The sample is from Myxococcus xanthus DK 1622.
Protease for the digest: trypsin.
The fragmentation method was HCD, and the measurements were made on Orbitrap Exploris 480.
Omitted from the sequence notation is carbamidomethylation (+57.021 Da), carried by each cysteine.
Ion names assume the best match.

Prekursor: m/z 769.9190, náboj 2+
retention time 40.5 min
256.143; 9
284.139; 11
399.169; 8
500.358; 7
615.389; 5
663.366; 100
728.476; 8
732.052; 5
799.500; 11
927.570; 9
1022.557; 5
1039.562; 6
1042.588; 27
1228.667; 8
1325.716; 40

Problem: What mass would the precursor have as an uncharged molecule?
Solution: The value is 1537.823 Da, the product of (m/z − 1.00728) and 2.

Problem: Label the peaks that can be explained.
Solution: y4 500.358; y5 +D 615.389; y6 +L 728.476; y7 +A 799.500; y8 +Q 927.570; y9 +D 1042.588; y10 +W 1228.667; y11 +P 1325.716; y11(2+) 663.366; PW-CO internal 256.143; PW internal 284.139; PWD internal 399.169

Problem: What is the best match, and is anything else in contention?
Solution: NVPWDQALDLVLR (99%)

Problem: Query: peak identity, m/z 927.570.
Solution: The peak at m/z 927.570 belongs to y8, i.e. the last 8 residues (QALDLVLR), charge 1+.

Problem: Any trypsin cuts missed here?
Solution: None were missed.

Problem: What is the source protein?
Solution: Type IV pilus secretin PilQ (pilQ, Q1D0B4), residues 522 to 534.